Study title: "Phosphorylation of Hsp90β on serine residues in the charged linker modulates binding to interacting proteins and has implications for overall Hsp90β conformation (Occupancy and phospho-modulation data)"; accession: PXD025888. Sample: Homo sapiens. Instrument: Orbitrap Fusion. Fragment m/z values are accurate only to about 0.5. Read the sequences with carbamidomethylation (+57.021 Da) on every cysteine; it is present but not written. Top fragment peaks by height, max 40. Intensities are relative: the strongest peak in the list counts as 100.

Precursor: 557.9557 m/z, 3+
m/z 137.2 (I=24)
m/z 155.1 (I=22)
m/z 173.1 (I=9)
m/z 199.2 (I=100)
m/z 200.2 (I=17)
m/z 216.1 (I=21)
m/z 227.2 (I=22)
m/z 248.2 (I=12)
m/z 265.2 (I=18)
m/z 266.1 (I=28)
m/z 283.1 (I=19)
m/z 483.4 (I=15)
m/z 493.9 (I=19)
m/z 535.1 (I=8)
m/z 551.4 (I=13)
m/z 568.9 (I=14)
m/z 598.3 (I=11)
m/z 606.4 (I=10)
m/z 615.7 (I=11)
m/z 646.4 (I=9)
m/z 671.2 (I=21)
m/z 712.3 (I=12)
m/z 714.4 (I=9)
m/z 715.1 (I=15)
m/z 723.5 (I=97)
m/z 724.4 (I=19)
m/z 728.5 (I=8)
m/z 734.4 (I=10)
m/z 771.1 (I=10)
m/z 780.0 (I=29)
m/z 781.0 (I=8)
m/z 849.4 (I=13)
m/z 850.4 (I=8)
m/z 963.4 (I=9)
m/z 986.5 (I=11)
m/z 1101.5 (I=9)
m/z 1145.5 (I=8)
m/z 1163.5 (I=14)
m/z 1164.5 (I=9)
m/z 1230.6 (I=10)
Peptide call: LLSQEDHDK[Label:13C(6)15N(2)]DTVQK[Label:13C(6)15N(2)]
Confidence: secure, 99%
Mods: a heavy SILAC label on K9 and a heavy SILAC label on K14; Formula: C57[13C]12H114N16[15N]4O27; Calculated mass: 1670.8446 Da; Precursor mass error: +0.4 ppm; Cleavages seen: 11 of 13; From protein: Ankyrin repeat domain-containing protein 27 (ANKRD27, Q96NW4); Residues: 416-429; Taxon: Homo sapiens; Neutral mass: 1670.845 Da; Stretches of unproven order: S3-Q4, T11-V12
Ion assignments:
m/z 137.2 (I=24) (?)
m/z 155.1 (I=22) (y1)
m/z 173.1 (I=9) (?)
m/z 199.2 (I=100) (a2)
m/z 200.2 (I=17) (?)
m/z 216.1 (I=21) (?)
m/z 227.2 (I=22) (b2)
m/z 248.2 (I=12) (?)
m/z 265.2 (I=18) (y2-H2O)
m/z 266.1 (I=28) (y2-NH3)
m/z 283.1 (I=19) (y2)
m/z 483.4 (I=15) (y4)
m/z 493.9 (I=19) (y8++)
m/z 535.1 (I=8) (?)
m/z 551.4 (I=13) (y9++)
m/z 568.9 (I=14) (?)
m/z 598.3 (I=11) (y5)
m/z 606.4 (I=10) (?)
m/z 615.7 (I=11) (y10++)
m/z 646.4 (I=9) (?)
m/z 671.2 (I=21) (?)
m/z 712.3 (I=12) (?)
m/z 714.4 (I=9) (y12-H2O++)
m/z 715.1 (I=15) (?)
m/z 723.5 (I=97) (y12++)
m/z 724.4 (I=19) (?)
m/z 728.5 (I=8) (?)
m/z 734.4 (I=10) (y6)
m/z 771.1 (I=10) (y13-H2O++)
m/z 780.0 (I=29) (y13++)
m/z 781.0 (I=8) (?)
m/z 849.4 (I=13) (y7)
m/z 850.4 (I=8) (y7 M+1)
m/z 963.4 (I=9) (?)
m/z 986.5 (I=11) (y8)
m/z 1101.5 (I=9) (y9)
m/z 1145.5 (I=8) (?)
m/z 1163.5 (I=14) (?)
m/z 1164.5 (I=9) (?)
m/z 1230.6 (I=10) (y10)